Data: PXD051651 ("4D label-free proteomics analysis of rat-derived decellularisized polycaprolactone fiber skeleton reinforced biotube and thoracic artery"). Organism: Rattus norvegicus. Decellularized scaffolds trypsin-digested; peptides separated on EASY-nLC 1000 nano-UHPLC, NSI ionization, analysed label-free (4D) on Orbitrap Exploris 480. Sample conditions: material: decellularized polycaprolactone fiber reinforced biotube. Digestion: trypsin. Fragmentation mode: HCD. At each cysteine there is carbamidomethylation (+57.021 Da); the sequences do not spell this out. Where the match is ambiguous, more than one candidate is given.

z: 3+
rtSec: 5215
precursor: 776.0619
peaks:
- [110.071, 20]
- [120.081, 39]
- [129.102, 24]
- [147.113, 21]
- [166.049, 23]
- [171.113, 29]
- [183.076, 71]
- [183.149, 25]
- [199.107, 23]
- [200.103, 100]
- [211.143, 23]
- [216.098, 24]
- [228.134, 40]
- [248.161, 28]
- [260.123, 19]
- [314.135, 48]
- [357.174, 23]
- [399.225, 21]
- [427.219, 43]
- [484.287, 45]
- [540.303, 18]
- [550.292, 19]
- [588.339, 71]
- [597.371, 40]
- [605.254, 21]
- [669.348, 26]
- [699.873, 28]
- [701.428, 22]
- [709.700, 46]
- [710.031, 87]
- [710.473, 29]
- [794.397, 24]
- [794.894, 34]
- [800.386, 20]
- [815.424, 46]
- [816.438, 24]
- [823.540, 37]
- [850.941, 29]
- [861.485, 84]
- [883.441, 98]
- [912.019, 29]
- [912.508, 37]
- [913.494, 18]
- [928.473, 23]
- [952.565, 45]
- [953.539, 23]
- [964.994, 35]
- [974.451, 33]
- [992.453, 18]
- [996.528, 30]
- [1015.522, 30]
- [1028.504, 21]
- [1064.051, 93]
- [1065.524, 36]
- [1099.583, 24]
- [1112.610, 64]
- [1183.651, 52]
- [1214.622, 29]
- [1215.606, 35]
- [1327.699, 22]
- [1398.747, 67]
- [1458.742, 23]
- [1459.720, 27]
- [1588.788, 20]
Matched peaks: 110.071: immonium H, 120.081: immonium F, 129.102: y1-18, 147.113: y1, 183.076: b2-17, 200.103: b2, 248.161: y2, 314.135: internal-PTD, 399.225: y8-18^2, 427.219: internal-PTDL, 540.303: internal-PTDLL, 550.292: y10^2, 588.339: y6, 669.348: internal-PTDLLE, 701.428: y7, 709.700: y19^3, 710.031: y19^3 13C, 794.397: y14^2, 794.894: y14^2 13C, 850.941: y15^2, 964.994: y17^2, 1015.522: y18^2, 1064.051: y19^2, 1099.583: y10, 1214.622: y11, 1327.699: y12, 1458.742: y13
Candidate: AQPTDLLEMLDFHNLPSGVTK (99%)
Monoisotopic mass: 2325.1675 Da
Error: -1.6 ppm
Explained intensity: 45%
Backbone bonds with an ion: 13 of 20
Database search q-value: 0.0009
Protein's organism: Rattus norvegicus